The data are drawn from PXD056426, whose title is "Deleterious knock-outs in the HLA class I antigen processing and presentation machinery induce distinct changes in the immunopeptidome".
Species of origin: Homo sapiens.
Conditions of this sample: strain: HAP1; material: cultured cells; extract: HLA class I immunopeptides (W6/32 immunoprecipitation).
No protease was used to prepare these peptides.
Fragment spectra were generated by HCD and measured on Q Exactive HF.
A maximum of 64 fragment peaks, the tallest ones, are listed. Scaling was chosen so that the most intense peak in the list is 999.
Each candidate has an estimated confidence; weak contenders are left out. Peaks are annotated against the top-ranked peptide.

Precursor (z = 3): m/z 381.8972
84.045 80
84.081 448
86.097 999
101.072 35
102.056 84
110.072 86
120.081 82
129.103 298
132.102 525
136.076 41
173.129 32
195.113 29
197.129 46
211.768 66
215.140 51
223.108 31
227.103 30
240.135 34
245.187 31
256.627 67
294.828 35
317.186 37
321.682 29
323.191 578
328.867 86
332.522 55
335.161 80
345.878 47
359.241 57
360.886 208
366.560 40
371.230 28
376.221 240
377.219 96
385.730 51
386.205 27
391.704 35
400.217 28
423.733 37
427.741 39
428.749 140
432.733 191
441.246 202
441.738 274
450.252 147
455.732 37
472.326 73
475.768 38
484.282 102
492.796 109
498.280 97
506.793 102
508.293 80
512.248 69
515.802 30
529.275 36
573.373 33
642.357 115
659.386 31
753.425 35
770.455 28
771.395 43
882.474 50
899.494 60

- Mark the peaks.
  84.045 [Imm-E-H2O], 84.081 [Imm-K-NH3], 86.097 [Imm-L/I], 102.056 [Imm-E], 132.102 [y1], 240.135 [b2-H2O], 245.187 [y2], 256.627 [b4-NH3++], 321.682 [b5++], 371.230 [LKE internal], 376.221 [prec-NH3+++], 377.219 [b6-NH3++], 385.730 [b6++], 441.246 [b7-H2O++], 441.738 [b7-NH3++], 450.252 [b7++], 498.280 [b8-NH3++], 506.793 [b8++], 508.293 [y8++], 512.248 [b4-NH3], 529.275 [b4], 642.357 [b5], 753.425 [b6-NH3], 770.455 [b6], 882.474 [b7-NH3], 899.494 [b7]

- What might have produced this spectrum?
  KERDLKEIL, 0.99

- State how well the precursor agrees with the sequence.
  From the calculated m/z, 381.8959, an error of +3.4 ppm follows.